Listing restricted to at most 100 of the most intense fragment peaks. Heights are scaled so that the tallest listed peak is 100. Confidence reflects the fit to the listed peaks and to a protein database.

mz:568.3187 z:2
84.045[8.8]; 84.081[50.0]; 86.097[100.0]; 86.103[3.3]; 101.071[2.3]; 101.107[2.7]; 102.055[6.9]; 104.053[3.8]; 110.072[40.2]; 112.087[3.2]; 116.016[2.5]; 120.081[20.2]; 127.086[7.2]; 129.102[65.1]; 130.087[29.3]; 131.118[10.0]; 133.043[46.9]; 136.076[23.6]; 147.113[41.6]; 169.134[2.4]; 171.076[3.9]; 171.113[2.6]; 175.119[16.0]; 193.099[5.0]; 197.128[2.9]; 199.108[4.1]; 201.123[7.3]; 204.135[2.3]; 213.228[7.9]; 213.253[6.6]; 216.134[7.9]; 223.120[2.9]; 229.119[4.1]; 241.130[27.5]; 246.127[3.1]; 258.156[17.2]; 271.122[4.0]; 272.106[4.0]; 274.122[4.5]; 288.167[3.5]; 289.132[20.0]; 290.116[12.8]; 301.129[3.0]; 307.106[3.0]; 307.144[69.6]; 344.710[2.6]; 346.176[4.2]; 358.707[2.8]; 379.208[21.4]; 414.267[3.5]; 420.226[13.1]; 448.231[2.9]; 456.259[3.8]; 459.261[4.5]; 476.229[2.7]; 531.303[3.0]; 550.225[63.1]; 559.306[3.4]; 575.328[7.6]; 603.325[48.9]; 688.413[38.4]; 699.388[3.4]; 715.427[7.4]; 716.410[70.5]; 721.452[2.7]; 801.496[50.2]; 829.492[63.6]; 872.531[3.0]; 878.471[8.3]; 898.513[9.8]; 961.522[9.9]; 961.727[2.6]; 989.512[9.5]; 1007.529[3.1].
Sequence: TRPTFILC(+57.02)K
Probability correct: 99%
Alternative assignments: none found
Calculated monoisotopic mass: 1134.6220 Da; Mass error: +0.8 ppm; Explained intensity: 70%; Protein: Transglutaminase-like domain-containing protein (DPMN_165243, A0A9D4EVQ6); Location: 396-404; Taxon: Dreissena polymorpha; Observed mass: 1134.623 Da; Stretches of unproven order: T1-R2, P3-T4
Assigned peaks:
  84.081 Imm-K-17
  86.097 Imm-L/I
  101.107 Imm-K
  112.087 Imm-R-17
  120.081 Imm-F
  129.102 y1-18
  130.087 y1-17
  133.043 Imm-C(cam)
  147.113 y1
  171.113 int PT-28
  199.108 int PT
  241.130 b2-17
  246.127 int LC(+57.02)-28
  258.156 b2
  274.122 int LC(+57.02)
  289.132 y2-18
  290.116 y2-17
  307.144 y2
  346.176 int PTF
  358.707 b6^2
  420.226 y3
  456.259 b4
  459.261 int PTFI
  575.328 a5
  603.325 b5
  688.413 a6
  699.388 b6-17
  716.410 b6
  801.496 a7
  829.492 b7

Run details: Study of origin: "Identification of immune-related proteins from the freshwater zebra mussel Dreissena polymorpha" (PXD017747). The sample was prepared from Dreissena polymorpha. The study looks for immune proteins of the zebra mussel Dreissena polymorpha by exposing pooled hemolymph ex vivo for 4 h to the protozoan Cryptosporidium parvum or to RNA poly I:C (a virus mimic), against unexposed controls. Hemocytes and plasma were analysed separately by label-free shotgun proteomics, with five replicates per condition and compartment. Proteins were cut into peptides with trypsin. Measured on Q Exactive HF.